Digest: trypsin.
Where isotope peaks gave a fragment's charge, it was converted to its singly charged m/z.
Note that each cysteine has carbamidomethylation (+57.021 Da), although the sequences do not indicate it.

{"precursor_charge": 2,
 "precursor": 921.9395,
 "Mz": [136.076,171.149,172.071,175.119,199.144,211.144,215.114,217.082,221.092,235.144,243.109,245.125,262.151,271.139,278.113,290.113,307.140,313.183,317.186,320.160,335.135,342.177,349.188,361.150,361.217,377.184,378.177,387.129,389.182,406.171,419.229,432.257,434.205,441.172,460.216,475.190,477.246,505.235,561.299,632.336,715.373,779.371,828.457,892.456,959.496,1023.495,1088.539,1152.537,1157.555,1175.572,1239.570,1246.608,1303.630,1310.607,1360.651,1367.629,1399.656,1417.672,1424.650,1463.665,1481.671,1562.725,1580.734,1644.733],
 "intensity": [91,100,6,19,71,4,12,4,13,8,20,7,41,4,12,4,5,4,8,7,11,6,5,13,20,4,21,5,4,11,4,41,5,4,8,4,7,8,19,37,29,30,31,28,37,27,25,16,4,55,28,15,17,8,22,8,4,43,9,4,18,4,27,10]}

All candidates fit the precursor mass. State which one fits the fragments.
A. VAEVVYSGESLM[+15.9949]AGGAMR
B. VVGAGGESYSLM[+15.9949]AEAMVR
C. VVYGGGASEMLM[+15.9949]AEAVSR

C

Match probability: 0.99
Fragment annotation: y1 = 175.119, y2 = 262.151, y3 = 361.217, y4 = 432.257, y5 = 561.299, y6 = 632.336, y7 = 779.371, y8 = 892.456, y9 = 1023.495, y10 = 1152.537, y11 = 1239.570, y12 = 1310.607, y13 = 1367.629, y14 = 1424.650, y15 = 1481.671, y16 = 1644.733, b2 = 199.144, b4 = 419.229, y2-NH3 = 245.125, y7-CH4SO = 715.373, y8-CH4SO = 828.457, y9-CH4SO = 959.496, y10-CH4SO = 1088.539, y11-CH4SO = 1175.572, y12-CH4SO = 1246.608, y13-CH4SO = 1303.630, y14-CH4SO = 1360.651, y15-CH4SO = 1417.672, y15-H2O = 1463.665, y16-CH4SO = 1580.734, a2 = 171.149, GGG internal = 172.071, SE internal = 217.082, YG internal = 221.092, GGGA internal = 243.109, YGG internal = 278.113, VYG internal = 320.160, YGGG internal = 335.135, VYGG internal = 377.184, imm. Y = 136.076